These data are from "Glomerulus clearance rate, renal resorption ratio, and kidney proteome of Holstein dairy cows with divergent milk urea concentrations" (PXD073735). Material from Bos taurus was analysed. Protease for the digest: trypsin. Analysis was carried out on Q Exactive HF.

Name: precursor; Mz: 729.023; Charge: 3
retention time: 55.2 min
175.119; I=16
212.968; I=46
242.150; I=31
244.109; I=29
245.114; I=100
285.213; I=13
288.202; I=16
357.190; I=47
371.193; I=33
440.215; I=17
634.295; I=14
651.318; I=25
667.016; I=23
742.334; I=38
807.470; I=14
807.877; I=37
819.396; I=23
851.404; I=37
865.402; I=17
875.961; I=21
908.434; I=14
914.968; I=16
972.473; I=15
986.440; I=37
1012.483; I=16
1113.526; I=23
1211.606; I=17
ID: AGLELSPEM[Oxidation]KTFVDQYGQR (0.99)
Mods: oxidation on M9
Chemical formula: C95H149N25O32S
Share of listed intensity explained: 39%
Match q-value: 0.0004
Protein match: Calbindin (CALB1, P04467)
Position in protein: 50-68
Species: Bos taurus
Neutral mass: 2184.047 Da
Order not fixed by the main ion series: A1-L3, P7-K10, V13-D14, Q15-Q18
What each peak is:
| m/z | ion |
|---|---|
| 175.12 | y1 |
| 651.32 | y5 |
| 865.40 | y7 |
| 1012.48 | y8 |
| 1113.53 | y9 |
| 807.88 | y13++ |
| 851.40 | y14++ |
| 972.47 | y16++ |
| 242.15 | b3 |
| 371.19 | b4 |
| 634.30 | y5-NH3 |
| 819.40 | y14-CH4SO++ |